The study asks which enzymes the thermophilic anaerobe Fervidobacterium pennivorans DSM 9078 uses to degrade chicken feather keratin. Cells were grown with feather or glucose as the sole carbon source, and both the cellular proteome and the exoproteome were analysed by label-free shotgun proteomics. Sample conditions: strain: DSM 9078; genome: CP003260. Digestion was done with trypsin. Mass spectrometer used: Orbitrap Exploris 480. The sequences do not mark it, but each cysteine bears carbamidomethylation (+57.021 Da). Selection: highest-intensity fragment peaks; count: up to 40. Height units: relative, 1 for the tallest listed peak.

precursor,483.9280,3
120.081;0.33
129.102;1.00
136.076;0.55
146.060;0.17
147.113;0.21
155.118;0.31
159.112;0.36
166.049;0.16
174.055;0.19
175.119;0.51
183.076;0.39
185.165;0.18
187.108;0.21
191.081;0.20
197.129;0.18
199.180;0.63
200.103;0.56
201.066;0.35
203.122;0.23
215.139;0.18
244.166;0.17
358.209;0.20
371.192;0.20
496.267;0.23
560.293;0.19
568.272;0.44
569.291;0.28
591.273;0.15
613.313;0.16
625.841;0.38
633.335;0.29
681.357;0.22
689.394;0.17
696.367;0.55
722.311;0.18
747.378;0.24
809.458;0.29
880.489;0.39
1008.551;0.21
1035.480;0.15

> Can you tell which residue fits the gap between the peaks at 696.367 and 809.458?
It works out to 113.091, which fits leucine or isoleucine (L/I) (residue mass 113.084).

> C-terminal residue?
Arginine [R].

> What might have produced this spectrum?
AQLEQAIKTYER
Match probability: 99%

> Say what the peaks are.
* 136.076 = imm Y
* 175.119 = y1
* 183.076 = b2-NH3
* 200.103 = b2
* 371.192 = int. QLE
* 496.267 = y8-NH3 2+
* 560.293 = y9-H2O 2+
* 568.272 = y4
* 625.841 = y10 2+
* 681.357 = y11-NH3 2+
* 696.367 = y5
* 809.458 = y6
* 880.489 = y7
* 1008.551 = y8

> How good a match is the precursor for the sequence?
m/z calculated: 483.9281. Resulting error: -0.1 ppm.

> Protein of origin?
Glycoside hydrolase (Ferpe_1204, H9UCP9), residues 161 to 172.